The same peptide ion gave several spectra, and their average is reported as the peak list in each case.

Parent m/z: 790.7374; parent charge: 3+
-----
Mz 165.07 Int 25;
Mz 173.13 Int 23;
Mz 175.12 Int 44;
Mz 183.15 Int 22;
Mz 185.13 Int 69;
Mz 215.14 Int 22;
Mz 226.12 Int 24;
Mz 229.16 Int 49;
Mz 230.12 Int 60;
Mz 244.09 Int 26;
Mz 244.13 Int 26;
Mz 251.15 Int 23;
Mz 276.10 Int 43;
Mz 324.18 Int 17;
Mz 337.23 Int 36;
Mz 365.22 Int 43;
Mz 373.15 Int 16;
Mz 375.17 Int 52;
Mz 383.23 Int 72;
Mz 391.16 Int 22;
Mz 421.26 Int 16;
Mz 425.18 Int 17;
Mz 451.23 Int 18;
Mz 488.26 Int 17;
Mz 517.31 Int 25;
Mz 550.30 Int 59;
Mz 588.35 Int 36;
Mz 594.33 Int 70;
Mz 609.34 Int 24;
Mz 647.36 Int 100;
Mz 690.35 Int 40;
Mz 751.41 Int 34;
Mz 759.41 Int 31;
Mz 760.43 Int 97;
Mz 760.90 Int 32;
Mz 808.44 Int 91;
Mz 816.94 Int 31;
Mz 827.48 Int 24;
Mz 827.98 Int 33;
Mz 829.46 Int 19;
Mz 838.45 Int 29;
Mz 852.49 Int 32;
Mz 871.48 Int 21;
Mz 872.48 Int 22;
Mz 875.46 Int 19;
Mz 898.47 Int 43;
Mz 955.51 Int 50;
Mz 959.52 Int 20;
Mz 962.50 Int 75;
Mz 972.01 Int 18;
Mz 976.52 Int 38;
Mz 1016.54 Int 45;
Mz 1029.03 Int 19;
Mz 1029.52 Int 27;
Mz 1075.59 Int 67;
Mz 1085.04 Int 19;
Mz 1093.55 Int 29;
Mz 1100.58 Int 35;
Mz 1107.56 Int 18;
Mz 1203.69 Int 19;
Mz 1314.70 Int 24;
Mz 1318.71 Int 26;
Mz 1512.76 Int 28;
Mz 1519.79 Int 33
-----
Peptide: AIENFYISNN[+0.9840]KISDIPEFVR
P(correct): 80%
Runners-up: AIENFYISN[+0.9840]NKISDIPEFVR 20%
The peaks do not settle the modification site.
Protein match: Aspartate ammonia-lyase (aspA, P0AC38) | Protein positions: 30-49 | Protein's organism: Escherichia coli
Labelled peaks, taking the likeliest candidate:
| m/z | ion |
|---|---|
| 175.12 | y1 |
| 185.13 | b2 |
| 244.09 | EN internal |
| 244.13 | N[+0.9840]K internal |
| 324.18 | y5(2+) |
| 373.15 | ENF-H2O internal |
| 391.16 | ENF internal |
| 421.26 | y3 |
| 425.18 | NFY internal |
| 550.30 | y4 |
| 647.36 | y5 |
| 816.94 | y14(2+) |
| 875.46 | y7 |
| 898.47 | y15(2+) |
| 962.50 | y8 |
| 972.01 | y16(2+) |
| 1029.03 | y17(2+) |
| 1029.52 | y17(2+) isotope |
| 1075.59 | y9 |
| 1085.04 | y18-NH3(2+) |
| 1093.55 | y18(2+) |
| 1203.69 | y10 |
| 1318.71 | y11 |
| 1519.79 | y13 |

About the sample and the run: Origin (species): Escherichia coli. Ions fragmented via HCD.